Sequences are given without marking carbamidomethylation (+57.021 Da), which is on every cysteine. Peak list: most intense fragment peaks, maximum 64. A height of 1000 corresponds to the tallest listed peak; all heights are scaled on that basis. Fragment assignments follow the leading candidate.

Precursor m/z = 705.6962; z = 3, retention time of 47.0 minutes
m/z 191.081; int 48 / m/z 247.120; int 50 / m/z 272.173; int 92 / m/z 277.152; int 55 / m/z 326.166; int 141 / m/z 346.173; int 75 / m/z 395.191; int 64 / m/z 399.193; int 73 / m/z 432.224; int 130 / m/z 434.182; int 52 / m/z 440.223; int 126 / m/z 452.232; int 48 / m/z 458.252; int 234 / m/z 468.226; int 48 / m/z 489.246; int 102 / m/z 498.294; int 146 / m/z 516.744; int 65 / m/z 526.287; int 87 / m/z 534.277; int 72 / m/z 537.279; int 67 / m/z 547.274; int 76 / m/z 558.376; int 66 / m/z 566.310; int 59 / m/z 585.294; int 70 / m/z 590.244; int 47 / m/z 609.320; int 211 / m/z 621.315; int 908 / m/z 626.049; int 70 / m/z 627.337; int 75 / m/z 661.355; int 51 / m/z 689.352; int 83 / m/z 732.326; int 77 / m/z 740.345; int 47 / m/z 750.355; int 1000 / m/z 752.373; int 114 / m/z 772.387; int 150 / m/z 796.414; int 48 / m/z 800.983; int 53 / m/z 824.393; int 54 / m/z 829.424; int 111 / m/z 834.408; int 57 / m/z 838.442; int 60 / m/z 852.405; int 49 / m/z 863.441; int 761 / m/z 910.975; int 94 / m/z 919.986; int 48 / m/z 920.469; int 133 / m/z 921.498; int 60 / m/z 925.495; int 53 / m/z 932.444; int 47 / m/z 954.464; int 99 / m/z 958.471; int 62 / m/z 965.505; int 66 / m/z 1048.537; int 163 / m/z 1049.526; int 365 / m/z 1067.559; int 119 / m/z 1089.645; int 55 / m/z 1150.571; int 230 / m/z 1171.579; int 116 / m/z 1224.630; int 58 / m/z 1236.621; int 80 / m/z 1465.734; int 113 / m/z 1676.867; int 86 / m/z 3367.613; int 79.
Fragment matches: 272.173 is y2; 277.152 is b2; 432.224 is y6^2+; 440.223 is b3; 458.252 is y3; 516.744 is y7-NH3^2+; 526.287 is int. PLDSL; 537.279 is b4; 621.315 is y4; 627.337 is int. PLDSLT; 750.355 is y5; 829.424 is y13-H2O^2+; 834.408 is b7-H2O; 838.442 is y13^2+; 852.405 is b7; 863.441 is y6; 965.505 is b8; 1048.537 is b9-H2O; 1049.526 is y7; 1150.571 is y8; 1465.734 is y11
Call: YIYPLDSLTWIEYWPR
Match confidence: high, 90%
Could also be: n/a
Chemical formula: C105H143N21O26; Precursor error: +7.3 ppm; Bonds covered: 12 of 15; Protein match: Complement C5 (C5, P01031); Location: 1635-1650; Measured neutral mass: 2114.067 Da

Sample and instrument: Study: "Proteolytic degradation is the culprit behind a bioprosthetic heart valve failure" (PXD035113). The analysed material came from Homo sapiens. The proteins underwent trypsin digestion. The data come from maXis.